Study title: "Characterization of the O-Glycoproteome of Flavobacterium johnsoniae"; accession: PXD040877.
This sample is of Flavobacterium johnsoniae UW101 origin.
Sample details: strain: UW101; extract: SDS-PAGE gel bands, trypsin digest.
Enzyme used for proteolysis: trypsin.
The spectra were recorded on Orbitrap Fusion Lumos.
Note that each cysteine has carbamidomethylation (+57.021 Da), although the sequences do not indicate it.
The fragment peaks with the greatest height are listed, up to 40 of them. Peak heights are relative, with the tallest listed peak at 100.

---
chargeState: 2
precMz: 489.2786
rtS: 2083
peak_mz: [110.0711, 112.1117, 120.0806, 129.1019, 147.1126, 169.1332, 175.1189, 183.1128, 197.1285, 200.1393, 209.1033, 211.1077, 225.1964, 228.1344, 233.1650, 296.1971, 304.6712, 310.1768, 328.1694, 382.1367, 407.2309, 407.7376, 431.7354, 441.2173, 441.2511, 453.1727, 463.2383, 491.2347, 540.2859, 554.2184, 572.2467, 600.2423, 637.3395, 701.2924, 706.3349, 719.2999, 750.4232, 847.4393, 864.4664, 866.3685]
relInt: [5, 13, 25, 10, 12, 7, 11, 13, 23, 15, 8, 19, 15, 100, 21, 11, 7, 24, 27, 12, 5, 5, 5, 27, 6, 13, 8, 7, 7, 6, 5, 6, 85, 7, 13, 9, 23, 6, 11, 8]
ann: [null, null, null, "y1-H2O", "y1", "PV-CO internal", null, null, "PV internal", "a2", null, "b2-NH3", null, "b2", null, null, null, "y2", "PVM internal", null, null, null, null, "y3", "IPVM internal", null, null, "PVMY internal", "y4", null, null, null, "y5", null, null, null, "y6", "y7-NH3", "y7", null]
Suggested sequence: LNIPVMYK (near certain)
Mods: none; Monoisotopic mass: 976.5416 Da; Mass error: +1.1 ppm; Share of listed intensity explained: 64%; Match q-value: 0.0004; From protein: Phospholipase/Carboxylesterase (Fjoh_2447, A5FH45); Protein positions: 185-192; Species: Flavobacterium johnsoniae; Measured neutral mass: 976.543 Da; Residues whose order the peaks leave open: none